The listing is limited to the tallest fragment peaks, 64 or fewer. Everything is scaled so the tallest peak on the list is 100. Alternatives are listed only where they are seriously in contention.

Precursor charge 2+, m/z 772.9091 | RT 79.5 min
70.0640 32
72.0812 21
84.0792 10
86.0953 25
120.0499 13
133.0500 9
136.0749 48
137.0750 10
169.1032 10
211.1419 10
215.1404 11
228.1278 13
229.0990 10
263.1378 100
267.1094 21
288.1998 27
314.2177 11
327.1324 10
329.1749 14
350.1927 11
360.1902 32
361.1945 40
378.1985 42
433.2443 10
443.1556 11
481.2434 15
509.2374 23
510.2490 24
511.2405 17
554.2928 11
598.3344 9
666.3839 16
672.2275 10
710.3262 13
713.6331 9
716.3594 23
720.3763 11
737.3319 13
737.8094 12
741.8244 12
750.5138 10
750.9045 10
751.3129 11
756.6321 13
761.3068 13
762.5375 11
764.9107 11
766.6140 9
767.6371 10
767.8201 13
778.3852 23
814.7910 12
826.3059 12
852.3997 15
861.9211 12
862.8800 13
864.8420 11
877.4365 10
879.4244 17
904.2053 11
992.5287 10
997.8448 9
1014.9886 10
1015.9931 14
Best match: LPGDGLLTGAAAFEGR
Certainty: fairly high, 90%
Also possible: -
Calculated monoisotopic mass: 1543.7995 Da
Precursor error: +2.7 ppm
Matched intensity: 15%
Backbone bonds with an ion: 5 of 15
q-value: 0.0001
Protein match: Acyl-CoA carboxylase subunit beta (HFX_1513, I3R4R0)
Location: 134-149
Organism: Haloferax mediterranei
Peak assignments: 70.0640 = immonium P; 86.0953 = immonium L/I; 211.1419 = b(2); 666.3839 = b(7); 716.3594 = y(15) 2+; 778.3852 = y(8); 879.4244 = y(9); 992.5287 = y(10)

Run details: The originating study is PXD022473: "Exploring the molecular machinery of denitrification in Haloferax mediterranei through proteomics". Origin (species): Haloferax mediterranei ATCC 33500. Sample conditions: strain: R-4 (ATCC 33500); material: membrane fraction (detergent micelles); genotype: wild type; treatment: anaerobic with 50 mM nitrate (denitrifying); time: 6 days anaerobic incubation; medium: 20% salt water with 0.5% yeast extract; extract: Triton X-100 solubilised membrane proteins; method: reversed-phase peptide LC, positive ESI QTOF, Auto MS/MS. Proteins were cut into peptides with trypsin. Fragmentation was done with CID.